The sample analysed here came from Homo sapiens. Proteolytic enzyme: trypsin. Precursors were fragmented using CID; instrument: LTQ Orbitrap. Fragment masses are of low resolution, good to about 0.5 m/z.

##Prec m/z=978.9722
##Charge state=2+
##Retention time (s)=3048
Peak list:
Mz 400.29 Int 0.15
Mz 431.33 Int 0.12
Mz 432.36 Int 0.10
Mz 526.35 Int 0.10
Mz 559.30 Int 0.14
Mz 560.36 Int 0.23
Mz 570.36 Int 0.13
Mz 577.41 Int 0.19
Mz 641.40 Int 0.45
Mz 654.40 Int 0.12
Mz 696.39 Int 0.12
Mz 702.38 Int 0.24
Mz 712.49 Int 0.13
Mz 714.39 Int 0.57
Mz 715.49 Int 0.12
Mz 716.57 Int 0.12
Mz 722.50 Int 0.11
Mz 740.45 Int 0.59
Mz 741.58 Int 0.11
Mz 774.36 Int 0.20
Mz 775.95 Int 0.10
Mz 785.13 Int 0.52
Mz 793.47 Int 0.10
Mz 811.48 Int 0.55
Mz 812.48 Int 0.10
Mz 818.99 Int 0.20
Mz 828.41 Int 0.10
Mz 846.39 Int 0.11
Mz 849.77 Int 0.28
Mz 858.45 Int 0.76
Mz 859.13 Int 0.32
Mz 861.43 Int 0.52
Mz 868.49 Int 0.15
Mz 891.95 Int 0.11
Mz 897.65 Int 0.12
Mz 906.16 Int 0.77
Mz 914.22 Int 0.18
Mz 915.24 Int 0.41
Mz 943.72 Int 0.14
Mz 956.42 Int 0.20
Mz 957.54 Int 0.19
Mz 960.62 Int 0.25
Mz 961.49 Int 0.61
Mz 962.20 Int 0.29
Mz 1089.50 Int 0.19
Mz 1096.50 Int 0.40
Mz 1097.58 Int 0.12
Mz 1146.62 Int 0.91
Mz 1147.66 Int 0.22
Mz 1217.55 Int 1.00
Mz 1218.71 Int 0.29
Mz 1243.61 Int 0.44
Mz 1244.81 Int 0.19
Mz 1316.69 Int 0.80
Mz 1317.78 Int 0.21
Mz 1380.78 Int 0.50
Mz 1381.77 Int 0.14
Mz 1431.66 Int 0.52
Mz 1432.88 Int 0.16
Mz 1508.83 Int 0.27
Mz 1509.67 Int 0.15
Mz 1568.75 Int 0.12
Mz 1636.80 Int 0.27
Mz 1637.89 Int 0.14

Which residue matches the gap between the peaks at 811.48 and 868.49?
Taking the difference yields 57.01, in agreement with glycine (G), residue mass 57.02.

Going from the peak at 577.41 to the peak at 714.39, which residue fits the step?
Difference 136.98, in line with histidine (H) (residue mass 137.06).

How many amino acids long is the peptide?
Length: 16 residues.

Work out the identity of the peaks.
y4+ at 577.41, y5+ +H at 714.39, y6+ +F at 861.43, y8+ +DI at 1089.50, y9+ +G at 1146.62, y10+ +A at 1217.55, y11+ +V at 1316.69, y12+ +D at 1431.66, y13+ +H at 1568.75, y13++ at 785.13, y14++ +F at 858.45, b4+ at 526.35, b5+ +D at 641.40, b6+ +V at 740.45, b7+ +A at 811.48, b8+ +G at 868.49, b10+ +DI at 1096.50, b11+ +F at 1243.61, b12+ +H at 1380.78, b13+ +Q at 1508.83, b14+ +Q at 1636.80, b14++ at 818.99, b15++ +C[Propionamide] at 906.16, y3-H2O+ at 431.33, y4-H2O+ at 559.30, y4-NH3+ at 560.36, y5-H2O+ at 696.39, y7-H2O+ at 956.42, b6-H2O+ at 722.50, b7-H2O+ at 793.47, a6+ at 712.49, y5+ isotope at 715.49, b6+ isotope at 741.58, b7+ isotope at 812.48, b10+ isotope at 1097.58, y9+ isotope at 1147.66, y10+ isotope at 1218.71, b11+ isotope at 1244.81, y11+ isotope at 1317.78, b12+ isotope at 1381.77, b13+ isotope at 1509.67, b14+ isotope at 1637.89

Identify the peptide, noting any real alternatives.
LQFHDVAGDIFHQQC[Propionamide]K
Assignment confidence: fairly high

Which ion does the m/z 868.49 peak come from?
The identity of the m/z 868.49 peak is b8+: the first 8 residues (LQFHDVAG), charge 1+.

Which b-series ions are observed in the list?
b4, b5, b6, b7, b8, b10, b11, b12, b13, b14 and b15.